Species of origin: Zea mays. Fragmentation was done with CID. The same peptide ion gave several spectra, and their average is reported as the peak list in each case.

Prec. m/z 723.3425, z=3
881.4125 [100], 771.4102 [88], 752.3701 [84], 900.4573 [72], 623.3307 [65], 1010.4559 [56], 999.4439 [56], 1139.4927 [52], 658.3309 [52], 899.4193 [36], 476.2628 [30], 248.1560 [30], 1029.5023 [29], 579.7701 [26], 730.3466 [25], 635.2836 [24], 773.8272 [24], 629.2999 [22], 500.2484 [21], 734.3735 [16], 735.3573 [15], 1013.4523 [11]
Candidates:
1. AVTKEELEEEEEEFEVTK (99%)
Modifications: none
Elemental formula: C93H146N20O39
Calculated mass: 2167.0056 Da
Intensity explained: 82%
Bonds covered: 11 of 17
Stretches of unproven order: A1-V2, T3-E6, E15-V16, T17-K18
Matched peaks:
y7 881.4125
b7 771.4102
y6 752.3701
b8 900.4573
y5 623.3307
y8 1010.4559
y16(2+) 999.4439
y9 1139.4927
b6 658.3309
y4 476.2628
y2 248.1560
b9 1029.5023
b10(2+) 579.7701
b11-H2O(2+) 635.2836